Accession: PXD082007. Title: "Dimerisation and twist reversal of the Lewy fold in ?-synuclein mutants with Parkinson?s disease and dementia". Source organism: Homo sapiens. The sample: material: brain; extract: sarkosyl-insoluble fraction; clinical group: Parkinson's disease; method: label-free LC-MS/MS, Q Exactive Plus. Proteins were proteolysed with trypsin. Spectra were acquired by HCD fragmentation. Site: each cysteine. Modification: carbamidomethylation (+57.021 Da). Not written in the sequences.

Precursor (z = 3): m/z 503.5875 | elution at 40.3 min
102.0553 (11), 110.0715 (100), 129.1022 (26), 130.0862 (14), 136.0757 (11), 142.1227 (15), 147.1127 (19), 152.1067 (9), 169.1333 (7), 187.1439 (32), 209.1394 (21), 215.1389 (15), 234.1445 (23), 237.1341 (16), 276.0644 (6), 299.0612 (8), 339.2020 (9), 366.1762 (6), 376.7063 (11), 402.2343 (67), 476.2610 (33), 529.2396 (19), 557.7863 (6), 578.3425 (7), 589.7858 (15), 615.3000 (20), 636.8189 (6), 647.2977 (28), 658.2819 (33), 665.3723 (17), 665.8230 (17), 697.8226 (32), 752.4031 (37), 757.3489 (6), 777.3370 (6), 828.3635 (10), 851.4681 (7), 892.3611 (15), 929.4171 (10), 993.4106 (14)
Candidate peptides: {"HVEYEVSSQRFK": 0.99}
PTMs: none
Share of listed intensity explained: 48%
Bonds covered: 8 of 11
Protein match: Sorting nexin-8 (SNX8, Q9Y5X2)
Neutral mass: 1507.741 Da
Residues whose order the peaks leave open: H1-V2, Q9-F11
Peak identities:
102.0553 11 Imm-E
110.0715 100 Imm-H
129.1022 26 y1-H2O
130.0862 14 y1-NH3
136.0757 11 Imm-Y
142.1227 15 ?
147.1127 19 y1
152.1067 9 ?
169.1333 7 ?
187.1439 32 ?
209.1394 21 a2
215.1389 15 ?
234.1445 23 ?
237.1341 16 b2
276.0644 6 ?
299.0612 8 ?
339.2020 9 ?
366.1762 6 b3
376.7063 11 y6²⁺
402.2343 67 ?
476.2610 33 ?
529.2396 19 b4
557.7863 6 ?
578.3425 7 y4
589.7858 15 ?
615.3000 20 ?
636.8189 6 y10²⁺
647.2977 28 ?
658.2819 33 b5
665.3723 17 y5
665.8230 17 ?
697.8226 32 ?
752.4031 37 y6
757.3489 6 b6
777.3370 6 ?
828.3635 10 ?
851.4681 7 y7
892.3611 15 ?
929.4171 10 ?
993.4106 14 ?